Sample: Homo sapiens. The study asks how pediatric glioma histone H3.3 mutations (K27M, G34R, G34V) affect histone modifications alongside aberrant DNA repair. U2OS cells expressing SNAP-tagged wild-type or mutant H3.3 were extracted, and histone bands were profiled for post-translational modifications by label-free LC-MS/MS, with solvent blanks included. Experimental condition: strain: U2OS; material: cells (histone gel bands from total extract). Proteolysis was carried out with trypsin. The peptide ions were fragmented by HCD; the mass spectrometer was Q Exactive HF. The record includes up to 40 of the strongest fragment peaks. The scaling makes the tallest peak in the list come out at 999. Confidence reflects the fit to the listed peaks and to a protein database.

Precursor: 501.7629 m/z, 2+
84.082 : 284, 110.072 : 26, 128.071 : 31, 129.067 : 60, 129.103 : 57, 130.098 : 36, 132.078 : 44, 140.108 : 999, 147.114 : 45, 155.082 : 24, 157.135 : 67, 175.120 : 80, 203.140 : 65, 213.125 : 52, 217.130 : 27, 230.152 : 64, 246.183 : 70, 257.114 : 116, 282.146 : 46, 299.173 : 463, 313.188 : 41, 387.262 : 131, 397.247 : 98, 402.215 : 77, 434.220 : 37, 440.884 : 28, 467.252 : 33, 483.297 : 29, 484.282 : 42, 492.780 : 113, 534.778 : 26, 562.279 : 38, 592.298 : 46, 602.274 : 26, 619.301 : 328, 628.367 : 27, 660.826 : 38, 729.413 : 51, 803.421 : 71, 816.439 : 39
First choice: AGAK[+56.0262]GQQMR
Est. probability: 90%
Elemental formula: C40H71N15O13S
Error: +3.6 ppm
Share of listed intensity explained: 18%
Cleavages seen: 6 of 8
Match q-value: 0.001
Protein's organism: Homo sapiens
Peak identities: 129.067 is b(2), 175.120 is y(1), 402.215 is y(6)^2+, 434.220 is y(3), 562.279 is y(4), 602.274 is y(5)-NH3, 619.301 is y(5), 803.421 is y(6)